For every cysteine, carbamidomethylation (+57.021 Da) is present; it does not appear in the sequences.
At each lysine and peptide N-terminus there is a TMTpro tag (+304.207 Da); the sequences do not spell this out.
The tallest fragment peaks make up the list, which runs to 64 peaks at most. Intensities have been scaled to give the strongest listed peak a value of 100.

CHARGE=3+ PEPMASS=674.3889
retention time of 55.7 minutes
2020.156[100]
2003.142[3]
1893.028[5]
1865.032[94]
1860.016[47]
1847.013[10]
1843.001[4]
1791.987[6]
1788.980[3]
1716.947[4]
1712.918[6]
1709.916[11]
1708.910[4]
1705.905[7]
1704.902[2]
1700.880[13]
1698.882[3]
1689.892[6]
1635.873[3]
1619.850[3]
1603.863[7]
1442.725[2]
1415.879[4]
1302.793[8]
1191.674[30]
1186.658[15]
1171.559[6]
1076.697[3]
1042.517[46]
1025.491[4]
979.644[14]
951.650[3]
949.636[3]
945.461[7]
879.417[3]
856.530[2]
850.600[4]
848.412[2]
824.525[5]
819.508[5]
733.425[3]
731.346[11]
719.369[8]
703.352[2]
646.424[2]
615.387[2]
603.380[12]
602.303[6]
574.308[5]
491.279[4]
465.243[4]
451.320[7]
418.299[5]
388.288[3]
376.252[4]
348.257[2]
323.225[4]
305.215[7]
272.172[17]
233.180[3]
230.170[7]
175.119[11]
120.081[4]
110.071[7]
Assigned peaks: 175.12 = y1; 305.22 = tag ion; 418.30 = b1; 719.37 = y6; 848.41 = y7; 850.60 = b2; 945.46 = y8; 951.65 = a3; 979.64 = b3; 1025.49 = y9-NH3; 1042.52 = y9; 1076.70 = b4; 1171.56 = y10; 1302.79 = b6; 1415.88 = b7; 1603.86 = y11
What it could be:
1) LKEPPELQSSER (99%)
Chemical formula: C76[13C]14H151N19[15N]4O28 | Calculated monoisotopic mass: 2020.1450 Da | Error: -0.1 ppm | Matched intensity: 21% | Backbone bonds with an ion: 8 of 11 | Neutral mass: 2020.145 Da

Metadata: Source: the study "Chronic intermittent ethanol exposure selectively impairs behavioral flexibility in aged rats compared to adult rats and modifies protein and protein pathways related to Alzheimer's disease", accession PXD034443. Taxon: Rattus norvegicus. Conditions of this sample: material: hippocampus; time: young adult (8 weeks old at start); tmt mix: ethanol gavage and water gavage rats; fraction: 4. Proteolytic enzyme: trypsin. Instrument = Q Exactive HF.